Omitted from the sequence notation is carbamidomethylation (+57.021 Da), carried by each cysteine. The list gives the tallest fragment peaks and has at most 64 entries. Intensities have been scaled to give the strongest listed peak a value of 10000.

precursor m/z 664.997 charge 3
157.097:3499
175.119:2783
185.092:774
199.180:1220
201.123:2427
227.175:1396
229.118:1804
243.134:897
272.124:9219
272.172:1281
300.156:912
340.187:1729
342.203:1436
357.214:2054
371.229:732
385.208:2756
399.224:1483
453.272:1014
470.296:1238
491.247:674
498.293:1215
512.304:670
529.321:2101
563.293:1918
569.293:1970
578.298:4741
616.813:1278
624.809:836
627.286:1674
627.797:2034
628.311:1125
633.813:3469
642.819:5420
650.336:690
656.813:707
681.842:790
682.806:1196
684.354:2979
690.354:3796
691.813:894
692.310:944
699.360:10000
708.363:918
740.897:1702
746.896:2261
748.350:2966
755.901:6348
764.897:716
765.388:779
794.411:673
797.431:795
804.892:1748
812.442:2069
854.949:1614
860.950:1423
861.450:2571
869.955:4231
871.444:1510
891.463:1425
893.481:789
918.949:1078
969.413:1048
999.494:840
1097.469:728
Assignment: GVDLLLEGVQGESS[Phospho]PTRR (prob. 0.80) or GVDLLLEGVQGES[Phospho]SPTRR (prob. 0.15)
The doubt is over which residue is modified.
From protein: Ribosomal protein S6 kinase delta-1 (Rps6kc1, Q8BLK9); Position in protein: 268-285; Protein's organism: Mus musculus
Peak annotations (best match): 157.097: b2 | 175.119: y1 | 199.180: internal LL-CO | 201.123: internal DL-CO | 227.175: internal LL | 229.118: internal DL | 243.134: internal LE | 272.124: b3 | 300.156: internal LEG | 342.203: internal DLL | 357.214: a4 | 385.208: b4 | 399.224: internal LEGV | 470.296: a5 | 498.293: b5 | 529.321: y4 | 578.298: y11-H3PO4(2+) | 627.286: y11(2+) | 642.819: y12-H3PO4(2+) | 682.806: y12-H2O(2+) | 691.813: y12(2+) | 692.310: y12(2+) M+1 | 699.360: y13-H3PO4(2+) | 748.350: y13(2+) | 755.901: y14-H3PO4(2+) | 804.892: y14(2+) | 812.442: y15-H3PO4(2+) | 860.950: b17-H3PO4(2+) | 861.450: b17-H3PO4(2+) M+1 | 869.955: y16-H3PO4(2+) | 871.444: y8-H3PO4 | 918.949: y16(2+) | 969.413: y8 | 999.494: y9-H3PO4 | 1097.469: y9

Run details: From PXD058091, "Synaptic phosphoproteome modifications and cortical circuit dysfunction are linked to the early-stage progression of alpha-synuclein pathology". Organism of origin: Mus musculus. Experimental condition: strain: C57; material: sensorimotor cortex homogenate; treatment: alpha-synuclein preformed fibrils; time: 3 months post-injection; extract: phosphopeptide enrichment (PolyMAC). The protease here was trypsin. The spectra come from Orbitrap Fusion Lumos, and fragmentation was by HCD.